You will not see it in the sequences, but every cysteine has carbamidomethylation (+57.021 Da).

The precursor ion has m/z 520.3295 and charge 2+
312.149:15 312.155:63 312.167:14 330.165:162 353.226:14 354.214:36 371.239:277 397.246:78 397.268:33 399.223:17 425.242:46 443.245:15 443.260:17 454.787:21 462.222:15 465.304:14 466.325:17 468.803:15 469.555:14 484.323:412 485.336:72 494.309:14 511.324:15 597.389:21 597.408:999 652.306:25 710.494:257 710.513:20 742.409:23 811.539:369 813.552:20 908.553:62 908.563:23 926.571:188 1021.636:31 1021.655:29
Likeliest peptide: LDTLILPVR
Conf.: 0.99
Elemental formula: C48H86N12O13 | Bonds covered: 6 of 8 | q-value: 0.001
Interpreted peaks: 597.408: y5, 484.323: y4, 811.539: y7, 371.239: y3, 710.494: y6, 926.571: y8, 330.165: b3, 312.155: b3-H2O, 908.553: y8-H2O, 425.242: b4-H2O, 354.214: y3-NH3, 397.268: y7-H2O 2+, 443.245: b4, 511.324: precursor-H2O 2+

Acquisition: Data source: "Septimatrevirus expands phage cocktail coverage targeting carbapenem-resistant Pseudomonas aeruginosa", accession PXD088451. Protein cleavage by trypsin. The mass spectrometer was timsTOF HT.